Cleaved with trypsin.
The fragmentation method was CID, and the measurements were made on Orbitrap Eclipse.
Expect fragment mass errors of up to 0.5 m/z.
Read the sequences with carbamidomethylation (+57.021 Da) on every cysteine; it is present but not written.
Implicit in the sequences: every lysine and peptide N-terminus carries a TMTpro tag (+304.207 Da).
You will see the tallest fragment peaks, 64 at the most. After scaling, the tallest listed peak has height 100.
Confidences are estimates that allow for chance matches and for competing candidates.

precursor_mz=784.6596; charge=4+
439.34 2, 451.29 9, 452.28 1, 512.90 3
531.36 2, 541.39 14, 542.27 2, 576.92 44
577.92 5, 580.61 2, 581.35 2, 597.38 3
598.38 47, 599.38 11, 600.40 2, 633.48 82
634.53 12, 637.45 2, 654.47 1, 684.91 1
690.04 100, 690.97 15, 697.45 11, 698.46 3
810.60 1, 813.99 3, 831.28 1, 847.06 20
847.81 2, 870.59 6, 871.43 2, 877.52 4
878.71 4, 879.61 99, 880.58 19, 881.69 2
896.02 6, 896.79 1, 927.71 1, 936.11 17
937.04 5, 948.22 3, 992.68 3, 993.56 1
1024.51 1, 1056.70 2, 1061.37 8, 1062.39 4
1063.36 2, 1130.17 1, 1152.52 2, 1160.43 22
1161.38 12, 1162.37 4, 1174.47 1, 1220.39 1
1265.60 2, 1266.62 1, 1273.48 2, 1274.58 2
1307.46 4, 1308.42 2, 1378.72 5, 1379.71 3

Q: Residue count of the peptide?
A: The peptide has 23 residues.

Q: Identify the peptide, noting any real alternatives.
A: VADGMVFGALLPCEECSGQLVFK, 99%

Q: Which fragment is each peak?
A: 451.29 -> y1+; 452.28 -> y1+ isotope; 541.39 -> b8++; 576.92 -> b9++; 598.38 -> y2+; 599.38 -> y2+ isotope; 633.48 -> b10++; 690.04 -> b11++; 697.45 -> y3+; 698.46 -> y3+ isotope; 870.59 -> y12-H2O++; 877.52 -> b6+; 879.61 -> y12++; 936.11 -> y13++; 992.68 -> y14++; 1056.70 -> y16++; 1152.52 -> b9+; 1378.72 -> b11+; 1379.71 -> b11+ isotope

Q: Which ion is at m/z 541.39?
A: For m/z 541.39, the assignment is b8++: the first 8 residues (VADGMVFG), charge 2+.

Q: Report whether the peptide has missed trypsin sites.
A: It has none.